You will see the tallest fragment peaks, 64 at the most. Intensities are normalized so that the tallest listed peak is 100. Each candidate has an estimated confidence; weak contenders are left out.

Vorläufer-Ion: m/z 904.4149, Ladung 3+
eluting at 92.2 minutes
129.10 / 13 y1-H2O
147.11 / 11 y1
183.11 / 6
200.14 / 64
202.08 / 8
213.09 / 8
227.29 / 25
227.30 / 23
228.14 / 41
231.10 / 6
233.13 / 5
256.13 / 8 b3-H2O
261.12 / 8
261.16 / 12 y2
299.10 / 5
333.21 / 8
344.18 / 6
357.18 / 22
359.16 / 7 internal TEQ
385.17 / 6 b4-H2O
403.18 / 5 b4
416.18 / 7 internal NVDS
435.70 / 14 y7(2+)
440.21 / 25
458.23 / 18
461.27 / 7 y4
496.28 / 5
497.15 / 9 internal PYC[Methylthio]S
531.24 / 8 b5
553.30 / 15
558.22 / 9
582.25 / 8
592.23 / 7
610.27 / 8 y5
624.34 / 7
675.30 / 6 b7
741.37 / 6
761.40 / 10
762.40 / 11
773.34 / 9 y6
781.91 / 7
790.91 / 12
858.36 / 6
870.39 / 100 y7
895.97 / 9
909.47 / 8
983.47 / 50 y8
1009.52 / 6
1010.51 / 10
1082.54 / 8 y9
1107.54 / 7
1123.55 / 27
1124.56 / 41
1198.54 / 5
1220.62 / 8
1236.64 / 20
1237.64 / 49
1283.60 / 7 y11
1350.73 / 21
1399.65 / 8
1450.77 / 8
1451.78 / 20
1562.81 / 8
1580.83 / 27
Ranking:
1. ATTEQSGPVGGDNVDSNVLPYC[Methylthio]SINK - very likely, 90%
Modified residues: methylthio (MMTS) blocking on C22; Theoretical neutral mass: 2710.2214 Da; Matched intensity: 31%; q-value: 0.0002

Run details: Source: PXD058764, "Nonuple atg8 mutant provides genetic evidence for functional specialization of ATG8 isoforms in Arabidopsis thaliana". In terms of species, the sample is from Arabidopsis thaliana. Experimental condition: strain: Col-0; material: seedlings, 7-day-old; extract: streptavidin pull-down of biotinylated proteins, on-bead trypsin digest. Protease used: trypsin. Spectra were acquired by HCD fragmentation; the instrument was Orbitrap Exploris 480.